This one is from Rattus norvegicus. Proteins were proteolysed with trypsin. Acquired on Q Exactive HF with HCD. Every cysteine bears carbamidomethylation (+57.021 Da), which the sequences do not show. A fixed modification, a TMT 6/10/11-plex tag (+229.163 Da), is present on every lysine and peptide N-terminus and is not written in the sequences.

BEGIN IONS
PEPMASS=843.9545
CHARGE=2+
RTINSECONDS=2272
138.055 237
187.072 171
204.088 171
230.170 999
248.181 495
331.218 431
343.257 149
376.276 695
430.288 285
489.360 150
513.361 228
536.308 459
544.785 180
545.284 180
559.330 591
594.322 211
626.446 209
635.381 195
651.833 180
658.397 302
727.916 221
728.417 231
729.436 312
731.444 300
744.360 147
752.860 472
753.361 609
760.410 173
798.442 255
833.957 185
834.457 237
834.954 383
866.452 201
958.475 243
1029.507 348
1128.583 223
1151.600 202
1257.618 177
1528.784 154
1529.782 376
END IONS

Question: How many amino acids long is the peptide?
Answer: Length: 10 residues.

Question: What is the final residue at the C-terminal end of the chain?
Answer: Lysine (K)

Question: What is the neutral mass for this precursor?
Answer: Taking the proton mass 1.00728 off the m/z and then multiplying by 2 gives 1685.894 Da.

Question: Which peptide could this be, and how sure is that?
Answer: TVEVACYVCK
Confidence: 99%

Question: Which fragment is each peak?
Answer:
y_1 +K	376.28
y_2 +C	536.31
y_3 +V	635.38
y_4 +Y	798.44
y_5 +C	958.48
y_6 +A	1029.51
y_7 +V	1128.58
y_8 +E	1257.62
b_1 +T	331.22
b_2 +V	430.29
b_3 +E	559.33
b_4 +V	658.40
b_5 +A	729.44
b_8 +CYV	1151.60
prec-H2O++	834.95
cleaved tag	230.17

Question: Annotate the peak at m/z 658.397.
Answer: The peak at m/z 658.397 is assigned to b_4, which represents the first 4 residues (TVEV), charge 1+.

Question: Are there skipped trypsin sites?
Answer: It has none.

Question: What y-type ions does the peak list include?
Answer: y1, y2, y3, y4, y5, y6, y7 and y8.

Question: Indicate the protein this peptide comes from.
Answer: mitogen-activated protein kinase kinase (Map2k4, A0ABK0L269), residues 410 to 419.